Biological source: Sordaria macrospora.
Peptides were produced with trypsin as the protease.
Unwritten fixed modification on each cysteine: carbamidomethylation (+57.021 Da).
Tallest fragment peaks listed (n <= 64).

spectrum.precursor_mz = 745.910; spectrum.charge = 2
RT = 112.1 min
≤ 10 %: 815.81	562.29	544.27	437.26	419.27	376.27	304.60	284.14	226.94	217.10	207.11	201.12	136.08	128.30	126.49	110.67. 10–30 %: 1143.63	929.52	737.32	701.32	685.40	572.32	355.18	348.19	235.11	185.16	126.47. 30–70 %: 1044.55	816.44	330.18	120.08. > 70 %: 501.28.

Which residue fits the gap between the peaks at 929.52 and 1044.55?
The spacing comes out at 115.03. That corresponds to aspartate (D), residue mass 115.03.

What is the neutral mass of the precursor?
The expression (m/z − 1.00728) × 2 evaluates to 1489.805 Da.

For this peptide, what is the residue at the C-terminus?
Lysine, symbol K.

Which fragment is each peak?
F immonium 120.08; y(2)-NH3 201.12; a(2) 207.11; b(2)-H2O 217.10; b(2) 235.11; int. PW 284.14; b(3)-H2O 330.18; b(3) 348.19; int. APW 355.18; y(4) 501.28; b(5)-H2O 544.27; b(5) 562.29; y(5) 572.32; y(6) 685.40; y(7) 816.44; y(8) 929.52; y(9) 1044.55; y(10) 1143.63

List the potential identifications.
FSLVDIMLAPWAK, 99%

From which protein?
Glutathione S-transferase (SMACR_01241, A0A8S8ZHI3), residues 248 to 260.